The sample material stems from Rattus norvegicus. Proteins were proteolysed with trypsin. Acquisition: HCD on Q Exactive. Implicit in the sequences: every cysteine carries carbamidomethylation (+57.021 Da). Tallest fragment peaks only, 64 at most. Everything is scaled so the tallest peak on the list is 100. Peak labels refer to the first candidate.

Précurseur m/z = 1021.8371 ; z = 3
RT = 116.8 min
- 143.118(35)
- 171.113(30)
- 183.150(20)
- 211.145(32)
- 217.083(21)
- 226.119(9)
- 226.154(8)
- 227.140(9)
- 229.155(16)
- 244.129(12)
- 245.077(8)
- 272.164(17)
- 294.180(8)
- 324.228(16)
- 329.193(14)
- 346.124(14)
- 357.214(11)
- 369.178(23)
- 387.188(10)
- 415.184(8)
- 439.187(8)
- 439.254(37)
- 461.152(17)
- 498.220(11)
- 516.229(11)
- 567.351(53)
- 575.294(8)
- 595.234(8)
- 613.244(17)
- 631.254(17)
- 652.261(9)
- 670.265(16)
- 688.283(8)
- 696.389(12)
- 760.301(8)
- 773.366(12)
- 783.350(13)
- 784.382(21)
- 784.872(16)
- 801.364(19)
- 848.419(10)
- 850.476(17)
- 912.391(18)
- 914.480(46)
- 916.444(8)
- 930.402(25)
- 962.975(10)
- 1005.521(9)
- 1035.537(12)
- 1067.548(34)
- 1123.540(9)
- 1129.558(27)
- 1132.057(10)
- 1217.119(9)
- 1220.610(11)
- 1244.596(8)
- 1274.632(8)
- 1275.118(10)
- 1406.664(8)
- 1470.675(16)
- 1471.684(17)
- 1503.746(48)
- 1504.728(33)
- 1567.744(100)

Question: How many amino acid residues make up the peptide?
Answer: Number of residues: 28.

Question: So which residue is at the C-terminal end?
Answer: Residue: arginine (R).

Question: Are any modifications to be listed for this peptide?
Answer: Yes. The peptide carries the following: oxidation on M24.

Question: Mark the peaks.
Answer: 329.193 y3, 575.294 y5, 914.480 y8, 1129.558 y10, 1244.596 y11, 1470.675 y13, 1567.744 y14, 784.382 y14(2+), 848.419 y15(2+), 1067.548 y19(2+), 1132.057 y20(2+), 1217.119 y22(2+), 1274.632 y23(2+), 1503.746 y27(2+), 171.113 b2, 272.164 b3, 387.188 b4, 516.229 b5, 631.254 b6, 688.283 b7, 801.364 b8, 930.402 b9, 850.476 y8-CH4SO, 1123.540 y20-NH3(2+), 369.178 b4-H2O, 498.220 b5-H2O, 613.244 b6-H2O, 670.265 b7-H2O, 783.350 b8-H2O, 912.391 b9-H2O, 143.118 a2, 773.366 a8, 183.150 internal-PI-CO, 211.145 internal-PI, 217.083 internal-TD, 226.119 internal-QP, 226.154 internal-KP, 244.129 internal-DK, 245.077 internal-DE, 324.228 internal-PII, 346.124 internal-TDE, 357.214 internal-IDK, 415.184 internal-EDGL, 439.254 internal-PIID, 461.152 internal-TDED, 567.351 internal-PIIDK, 1471.684 y13 isotope

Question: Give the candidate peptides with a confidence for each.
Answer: GLTDEDGLEPIIDKPPEDSQPLEM[Oxidation]VGPR (firm)

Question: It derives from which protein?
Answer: Inter-alpha-trypsin inhibitor heavy chain H1 (Itih1, B2RYM3), residues 607 to 634.

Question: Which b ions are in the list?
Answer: b2, b3, b4, b5, b6, b7, b8 and b9.

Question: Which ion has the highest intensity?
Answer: The ion y14 accounts for m/z 1567.744: the last 14 residues (PPEDSQPLEMVGPR), charge 1+.